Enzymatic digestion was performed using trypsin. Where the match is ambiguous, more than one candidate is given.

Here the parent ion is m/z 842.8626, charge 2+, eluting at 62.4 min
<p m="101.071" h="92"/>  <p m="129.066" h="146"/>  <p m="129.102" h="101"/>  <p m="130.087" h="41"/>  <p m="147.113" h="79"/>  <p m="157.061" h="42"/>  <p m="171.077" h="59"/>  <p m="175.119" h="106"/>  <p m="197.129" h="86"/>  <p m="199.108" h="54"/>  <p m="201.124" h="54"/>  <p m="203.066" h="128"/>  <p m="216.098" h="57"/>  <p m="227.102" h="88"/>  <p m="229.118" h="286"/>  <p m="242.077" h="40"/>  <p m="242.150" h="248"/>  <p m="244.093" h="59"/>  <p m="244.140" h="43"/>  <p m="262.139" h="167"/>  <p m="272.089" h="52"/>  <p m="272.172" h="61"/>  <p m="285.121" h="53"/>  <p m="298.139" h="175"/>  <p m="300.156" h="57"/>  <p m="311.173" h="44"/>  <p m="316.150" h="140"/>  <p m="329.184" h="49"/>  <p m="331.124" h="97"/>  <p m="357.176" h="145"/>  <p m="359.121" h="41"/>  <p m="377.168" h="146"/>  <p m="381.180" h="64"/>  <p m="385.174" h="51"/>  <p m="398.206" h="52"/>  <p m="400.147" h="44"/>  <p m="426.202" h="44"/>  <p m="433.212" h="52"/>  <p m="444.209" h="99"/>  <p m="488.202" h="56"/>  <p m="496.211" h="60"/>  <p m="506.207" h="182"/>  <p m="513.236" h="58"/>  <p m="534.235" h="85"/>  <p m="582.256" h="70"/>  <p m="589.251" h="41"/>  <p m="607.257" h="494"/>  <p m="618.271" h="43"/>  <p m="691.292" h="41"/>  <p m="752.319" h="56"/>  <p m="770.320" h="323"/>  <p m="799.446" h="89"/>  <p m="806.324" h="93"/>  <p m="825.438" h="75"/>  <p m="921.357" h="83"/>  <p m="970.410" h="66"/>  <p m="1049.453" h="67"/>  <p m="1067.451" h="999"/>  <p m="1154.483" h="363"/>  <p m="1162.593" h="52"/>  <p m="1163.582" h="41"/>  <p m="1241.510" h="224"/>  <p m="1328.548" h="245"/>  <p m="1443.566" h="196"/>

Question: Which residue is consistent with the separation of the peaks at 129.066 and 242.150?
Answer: With a residue mass of 113.084, leucine or isoleucine (L/I) matches the gap of 113.084.

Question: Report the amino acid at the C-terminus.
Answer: K (lysine).

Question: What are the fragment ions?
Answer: 101.071 a2 | 129.066 b2 | 129.102 y1-H2O | 130.087 y1-NH3 | 147.113 y1 | 199.108 int PE-CO | 201.124 int LD-CO | 203.066 int DS | 227.102 int PE | 229.118 int LD | 242.150 b3 | 262.139 y2 | 298.139 int PEA | 300.156 int ALD | 316.150 int LDS | 329.184 a4 | 357.176 b4 | 377.168 y3 | 385.174 int SPEA | 426.202 b5-H2O | 444.209 b5 | 488.202 y4-H2O | 506.207 y4 | 513.236 b6-H2O | 534.235 y9++ | 589.251 y5-H2O | 607.257 y5 | 618.271 b7 | 691.292 int PEAYTE | 770.320 y6 | 970.410 y8 | 1049.453 y9-H2O | 1067.451 y9 | 1154.483 y10 | 1241.510 y11 | 1328.548 y12 | 1443.566 y13

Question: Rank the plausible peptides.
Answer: GALDSSSPEAYTEDDK, probability 99%

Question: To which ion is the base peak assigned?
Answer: m/z 1067.451 is y9: the last 9 residues (PEAYTEDDK), charge 1+.